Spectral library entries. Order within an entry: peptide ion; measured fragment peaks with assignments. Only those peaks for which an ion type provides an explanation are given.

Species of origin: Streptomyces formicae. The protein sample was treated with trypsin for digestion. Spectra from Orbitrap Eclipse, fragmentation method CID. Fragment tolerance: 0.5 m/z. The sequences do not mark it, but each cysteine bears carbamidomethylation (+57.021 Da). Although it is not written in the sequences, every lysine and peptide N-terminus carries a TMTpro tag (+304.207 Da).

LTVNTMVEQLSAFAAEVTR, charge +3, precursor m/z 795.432
276.16;13.09% "y2"
357.23;6.67% "y3-H2O"
375.31;28.29% "y3"
504.30;56.62% "y4"
505.33;21.43% "y4+i"
532.91;28.57% "y10(2+)"
575.38;61.28% "y5"
576.36;20.04% "y5+i"
596.84;29.04% "y11(2+)"
646.41;43.69% "y6"
647.41;17.64% "y6+i"
660.84;20.58% "b9(2+)"
661.51;37.37% "y12(2+)"
711.00;9.00% "y13(2+)"
717.40;100.00% "b10(2+)"
760.80;22.37% "b11(2+)"
833.52;8.30% "b5"
864.49;31.13% "y8"
870.44;71.45% "b13(2+)"
905.97;98.67% "b14(2+)"
940.99;26.42% "b15(2+)"
951.50;56.17% "y9"
964.53;19.05% "b6"
965.54;12.32% "b6+i"
1005.99;36.03% "b16(2+)"
1055.53;62.30% "b17(2+)"
1063.62;25.24% "b7"
1064.59;32.19% "y10"
1065.56;13.35% "y10+i"
1106.02;40.99% "b18(2+)"
1321.68;7.06% "y12"
1322.60;5.85% "y12+i"
Confidence: confident

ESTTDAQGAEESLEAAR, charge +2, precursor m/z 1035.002
434.35;6.06% "b1"
646.48;6.92% "y6"
775.42;12.87% "y7"
820.34;6.12% "b5-H2O"
838.40;52.05% "b5"
909.41;7.39% "b6"
975.32;5.61% "y9"
1160.56;8.75% "y11"
1231.65;100.00% "y12"
1232.59;17.05% "y12+i"
1294.53;8.28% "b10"
1346.54;9.61% "y13"
1423.52;18.23% "b11"
1447.61;8.76% "y14"
1635.83;12.34% "y16"
1894.82;8.59% "b16"
Confidence: confident

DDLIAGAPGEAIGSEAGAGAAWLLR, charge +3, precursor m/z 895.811
288.22;9.42% "y2"
401.24;12.26% "y3"
587.41;49.22% "y4"
588.36;9.44% "y4+i"
658.39;31.25% "y5"
659.43;10.75% "y5+i"
714.38;12.33% "b12(2+)"
729.47;17.60% "y6"
761.54;22.17% "b4"
832.50;11.86% "b5"
841.93;9.92% "b15-H2O(2+)"
857.41;10.57% "y8"
877.47;9.32% "b16-H2O(2+)"
914.62;39.23% "y9"
915.51;16.41% "y9+i"
960.55;100.00% "b7"
961.52;26.56% "b7+i"
985.65;22.80% "y10"
1014.50;34.01% "b20(2+)"
1049.99;40.21% "b21(2+)"
1143.05;25.20% "b22(2+)"
1199.59;26.76% "b23(2+)"
1256.11;22.27% "b24(2+)"
1258.61;9.47% "y13"
1427.83;20.20% "b12"
Confidence: confident

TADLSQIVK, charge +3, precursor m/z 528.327
332.20;2.89% "y3(2+)"
396.23;3.80% "y4(2+)"
451.39;51.66% "y1"
452.30;7.78% "y1+i"
460.74;17.38% "b6(2+)"
517.37;100.00% "b7(2+)"
550.39;55.57% "y2"
551.38;9.85% "y2+i"
566.83;44.09% "b8(2+)"
663.45;6.28% "y3"
664.43;1.12% "y3+i"
705.39;3.07% "b4"
792.43;2.35% "b5"
920.52;10.61% "b6"
921.51;3.52% "b6+i"
Confidence: confident

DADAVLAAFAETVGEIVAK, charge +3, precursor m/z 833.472
451.29;67.41% "y1"
452.21;16.65% "y1+i"
522.34;87.14% "y2"
523.36;28.72% "y2+i"
621.43;57.89% "y3"
622.34;20.64% "y3+i"
625.49;14.88% "y9(2+) or b10(2+)"
731.37;11.93% "b12-H2O(2+)"
734.48;28.79% "y4"
740.31;9.90% "b12(2+)"
780.91;84.15% "b13-H2O(2+)"
790.30;26.58% "b13(2+)"
818.87;17.09% "b14(2+)"
863.52;11.15% "y5"
883.39;33.45% "b15(2+)"
920.60;35.77% "y6"
921.57;17.15% "y6+i"
939.98;100.00% "b16(2+)"
989.09;40.90% "b17(2+)"
1025.04;82.37% "b18(2+)"
1031.55;9.40% "b8"
1178.62;6.15% "b9"
Confidence: confident